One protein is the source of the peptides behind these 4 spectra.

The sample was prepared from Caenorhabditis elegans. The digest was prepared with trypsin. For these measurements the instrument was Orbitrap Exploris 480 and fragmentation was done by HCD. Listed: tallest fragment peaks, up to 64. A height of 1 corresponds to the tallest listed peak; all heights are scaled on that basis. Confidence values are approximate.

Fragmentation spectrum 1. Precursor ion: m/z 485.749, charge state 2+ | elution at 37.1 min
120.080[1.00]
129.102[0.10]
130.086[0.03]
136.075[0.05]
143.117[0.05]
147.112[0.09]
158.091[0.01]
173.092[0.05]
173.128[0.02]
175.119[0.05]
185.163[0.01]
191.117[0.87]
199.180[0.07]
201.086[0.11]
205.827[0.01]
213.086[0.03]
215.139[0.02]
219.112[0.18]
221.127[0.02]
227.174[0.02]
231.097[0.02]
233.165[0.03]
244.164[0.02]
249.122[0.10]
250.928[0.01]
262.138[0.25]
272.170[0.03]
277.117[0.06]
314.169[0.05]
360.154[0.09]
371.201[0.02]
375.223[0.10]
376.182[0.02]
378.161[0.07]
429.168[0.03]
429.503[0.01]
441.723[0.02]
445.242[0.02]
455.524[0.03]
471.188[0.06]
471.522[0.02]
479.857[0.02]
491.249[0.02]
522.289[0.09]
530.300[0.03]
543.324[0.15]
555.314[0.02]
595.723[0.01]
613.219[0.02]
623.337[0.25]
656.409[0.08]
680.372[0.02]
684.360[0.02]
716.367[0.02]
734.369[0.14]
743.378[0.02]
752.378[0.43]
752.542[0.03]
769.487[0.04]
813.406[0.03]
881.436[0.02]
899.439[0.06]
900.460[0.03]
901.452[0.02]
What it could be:
- AFETFIDK (confident)
Fragment assignments: F immonium 120.080, a2 191.117, y6 752.378, y5 623.337, y2 262.138, b2 219.112, y6-18 734.369, y3 375.223, int(TF) 249.122, y1-18 129.102, y4 522.289, int(FET-18) 360.154, y1 147.112, int(FET) 378.161, y7 899.439, int(FE) 277.117, int(ET-18) 213.086, y1-17 130.086, int(ETFI) 491.249, int(ET) 231.097, int(TF-28) 221.127, int(FID) 376.182, y7-18 881.436

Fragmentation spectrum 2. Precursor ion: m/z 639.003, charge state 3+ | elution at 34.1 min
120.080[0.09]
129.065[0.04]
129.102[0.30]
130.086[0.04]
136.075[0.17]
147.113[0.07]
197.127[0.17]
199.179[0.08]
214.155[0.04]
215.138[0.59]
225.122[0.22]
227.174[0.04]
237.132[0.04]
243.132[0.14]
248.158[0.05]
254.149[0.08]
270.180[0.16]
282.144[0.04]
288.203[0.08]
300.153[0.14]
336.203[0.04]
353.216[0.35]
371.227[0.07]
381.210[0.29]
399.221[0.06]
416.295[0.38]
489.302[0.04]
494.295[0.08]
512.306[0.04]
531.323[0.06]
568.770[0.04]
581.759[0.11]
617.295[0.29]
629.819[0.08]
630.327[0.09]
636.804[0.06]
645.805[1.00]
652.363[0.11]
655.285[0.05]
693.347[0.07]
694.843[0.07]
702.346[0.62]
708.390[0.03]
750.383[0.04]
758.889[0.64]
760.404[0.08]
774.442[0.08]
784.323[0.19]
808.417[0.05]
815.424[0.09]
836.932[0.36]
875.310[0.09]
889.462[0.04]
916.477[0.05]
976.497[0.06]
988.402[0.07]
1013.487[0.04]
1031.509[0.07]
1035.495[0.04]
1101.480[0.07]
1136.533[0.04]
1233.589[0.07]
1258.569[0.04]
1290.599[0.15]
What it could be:
- ELGVLLGPC(+57.02)SDKDDIRK (confident)
Fragment assignments: y11^2 645.805, y13^2 758.889, y12^2 702.346, a2 215.138, y3 416.295, y15^2 836.932, y1-18 129.102, b4-18 381.210, y10^2 617.295, b2-18 225.122, int(LGV) 270.180, y11 1290.599, b2 243.132, b3 300.153, b5-18 494.295, int(LL-28) 199.179, y6 774.442, y1 147.113, a4 371.227, y12-18^2 693.347, y10 1233.589, b4 399.221, y11-18^2 636.804, y8 976.497, y4 531.323, y14^2 808.417, y7 889.462, y1-17 130.086, b3-18 282.144, y9 1136.533, y9^2 568.770, int(LL) 227.174, y13-17^2 750.383, b5 512.306

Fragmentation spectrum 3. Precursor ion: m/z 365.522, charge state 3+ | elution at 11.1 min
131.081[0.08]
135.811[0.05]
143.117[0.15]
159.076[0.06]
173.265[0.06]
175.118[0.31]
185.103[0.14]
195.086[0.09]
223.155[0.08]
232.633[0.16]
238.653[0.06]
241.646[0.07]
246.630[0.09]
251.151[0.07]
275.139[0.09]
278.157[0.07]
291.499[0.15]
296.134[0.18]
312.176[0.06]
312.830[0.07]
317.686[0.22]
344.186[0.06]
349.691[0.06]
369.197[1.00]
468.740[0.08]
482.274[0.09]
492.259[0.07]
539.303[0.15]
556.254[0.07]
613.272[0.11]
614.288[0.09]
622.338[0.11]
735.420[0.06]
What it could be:
- GTHIM(+15.99)GIGHR (confident)
Fragment assignments: y3 369.197, y1 175.118, b3 296.134, y5 539.303, y3^2 185.103, y6-64 622.338, b6 613.272, int(GH) 195.086, y4 482.274, y8^2 468.740, a2 131.081, int(HI-28) 223.155, y8^3 312.830, y4^2 241.646, b5 556.254, int(HI) 251.151, y2 312.176, y7-64 735.420, p-64^3 344.186, b2 159.076

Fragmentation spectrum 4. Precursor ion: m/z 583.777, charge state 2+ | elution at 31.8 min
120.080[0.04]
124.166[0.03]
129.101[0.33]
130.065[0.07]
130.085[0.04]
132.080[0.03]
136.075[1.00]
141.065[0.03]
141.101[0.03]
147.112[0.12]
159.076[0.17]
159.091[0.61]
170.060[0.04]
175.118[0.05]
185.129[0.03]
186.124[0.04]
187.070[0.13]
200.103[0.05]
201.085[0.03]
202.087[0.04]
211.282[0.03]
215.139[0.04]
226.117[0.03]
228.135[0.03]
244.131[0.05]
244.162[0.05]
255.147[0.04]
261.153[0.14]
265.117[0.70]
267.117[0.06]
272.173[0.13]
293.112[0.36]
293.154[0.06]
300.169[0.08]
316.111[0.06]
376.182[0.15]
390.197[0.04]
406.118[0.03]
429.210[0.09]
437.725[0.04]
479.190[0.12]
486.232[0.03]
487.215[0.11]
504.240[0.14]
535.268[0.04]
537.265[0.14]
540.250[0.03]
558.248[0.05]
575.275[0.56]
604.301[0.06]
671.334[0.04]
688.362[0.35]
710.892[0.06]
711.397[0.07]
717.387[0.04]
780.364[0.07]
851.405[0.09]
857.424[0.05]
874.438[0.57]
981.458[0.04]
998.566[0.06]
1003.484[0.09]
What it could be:
- YEWLAQDNK (confident)
Fragment assignments: Y immonium 136.075, a2 265.117, W immonium 159.091, y7 874.438, y5 575.275, b2 293.112, y6 688.362, y1-18 129.101, y3 376.182, y2 261.153, y4 504.240, int(WL-28) 272.173, y1 147.112, b3 479.190, y4-17 487.215, y7-17^2 429.210, y8 1003.484, int(WL) 300.169, y5-17 558.248, y2-17 244.131, int(AQ) 200.103, y1-17 130.085, y7^2 437.725, y6-17 671.334, y4-18 486.232, int(LA) 185.129

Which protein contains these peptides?
ATP-citrate synthase (acly-2, P90731).

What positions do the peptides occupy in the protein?
YEWLAQDNK (46-54), ELGVLLGPCSDKDDIRK (168-184), AFETFIDK (372-379), GTHIMGIGHR (963-972).

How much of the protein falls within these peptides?
44 out of 1099 residues (4%).